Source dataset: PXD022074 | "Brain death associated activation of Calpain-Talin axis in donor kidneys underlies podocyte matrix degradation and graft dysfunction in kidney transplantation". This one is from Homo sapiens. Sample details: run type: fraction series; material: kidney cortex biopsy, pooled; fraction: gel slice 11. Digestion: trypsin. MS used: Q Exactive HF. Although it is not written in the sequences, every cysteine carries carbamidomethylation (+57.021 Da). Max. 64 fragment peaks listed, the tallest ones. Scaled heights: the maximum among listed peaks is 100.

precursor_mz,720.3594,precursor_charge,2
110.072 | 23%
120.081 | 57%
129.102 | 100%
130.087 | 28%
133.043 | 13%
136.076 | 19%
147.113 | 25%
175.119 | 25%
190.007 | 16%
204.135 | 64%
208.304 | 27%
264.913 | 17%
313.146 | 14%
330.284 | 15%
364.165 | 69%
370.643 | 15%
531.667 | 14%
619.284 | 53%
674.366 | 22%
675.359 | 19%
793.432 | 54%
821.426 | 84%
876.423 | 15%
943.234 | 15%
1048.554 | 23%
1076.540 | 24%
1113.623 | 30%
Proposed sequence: (+42.01)-RYVAAAFPSACGK
Reliability: 25%
Peak annotations: 120.081 = imm(F), 129.102 = y1-H2O, 130.087 = y1-NH3, 133.043 = imm(C(cam)), 136.076 = imm(Y), 147.113 = y1, 204.135 = y2, 364.165 = y3, 619.284 = y6, 674.366 = b6, 793.432 = a7, 821.426 = b7, 1048.554 = a10, 1076.540 = b10